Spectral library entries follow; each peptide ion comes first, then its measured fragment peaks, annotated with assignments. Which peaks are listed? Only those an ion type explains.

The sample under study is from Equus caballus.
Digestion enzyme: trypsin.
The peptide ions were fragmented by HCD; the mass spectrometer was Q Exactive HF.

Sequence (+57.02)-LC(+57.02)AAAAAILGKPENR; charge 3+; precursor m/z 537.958
133.043	61	immonium C(cam)
143.118	999	a_1
158.092	61	y_1-NH3
171.112	98	b_1
175.119	279	y_1
214.118	167	internal-AAA
285.156	131	internal-AAAA
289.163	102	y_2
303.111	105	internal-C(+57.02)AA
331.141	64	b_2
407.235	58	y_7++
418.211	143	y_3
515.257	330	y_4
544.254	72	b_5
615.295	80	b_6
700.372	424	y_6
813.457	335	y_7
926.547	145	y_8
997.578	133	y_9
1068.607	68	y_10
Confidence: fairly confident

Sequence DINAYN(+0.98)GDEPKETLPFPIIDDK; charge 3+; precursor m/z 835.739
102.056	119	immonium E
120.081	584	immonium F
129.102	482	y_1-H2O
130.086	128	y_1-NH3
136.076	565	immonium Y
147.113	333	y_1
201.123	999	a_2
229.117	284	b_2
262.141	179	y_2
343.161	349	b_3
377.168	133	y_3
414.197	298	b_4
490.255	184	y_4
700.388	451	y_6
812.421	115	y_14-H2O++
944.502	316	y_8
964.971	143	y_17++
965.474	204	y_17++ 13C
1046.515	118	y_18++
1057.580	125	y_9
1130.529	107	y_20-NH3++
1158.653	145	y_10
Confidence: fairly confident